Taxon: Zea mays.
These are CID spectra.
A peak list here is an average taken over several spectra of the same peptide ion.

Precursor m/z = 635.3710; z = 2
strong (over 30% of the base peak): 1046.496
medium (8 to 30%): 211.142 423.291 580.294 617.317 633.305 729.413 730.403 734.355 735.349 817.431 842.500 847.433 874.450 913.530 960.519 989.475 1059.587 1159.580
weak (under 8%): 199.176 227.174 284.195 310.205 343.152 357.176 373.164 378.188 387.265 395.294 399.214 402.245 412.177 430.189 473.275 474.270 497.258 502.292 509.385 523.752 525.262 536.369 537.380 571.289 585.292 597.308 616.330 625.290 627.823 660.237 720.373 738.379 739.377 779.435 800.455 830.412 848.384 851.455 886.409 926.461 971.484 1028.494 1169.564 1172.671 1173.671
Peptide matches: {"PIVLLTC(cam)AGGIR": 0.99}
Mods: carbamidomethylation on C7; Elemental formula: C56H100N16O15S; Theoretical neutral mass: 1268.7275 Da; Residues whose order the peaks leave open: G9-R12
What each peak is: y4 at 402.245, y5 at 473.275, y6 at 633.305, y7 at 734.355, y8 at 847.433, y9 at 960.519, y10 at 1059.587, y11 at 1172.671, b2 at 211.142, b3 at 310.205, b4 at 423.291, b5 at 536.369, y8-NH3 at 830.412, b7-H2O at 779.435, a4 at 395.294, b5 13C at 537.380, y7 13C at 735.349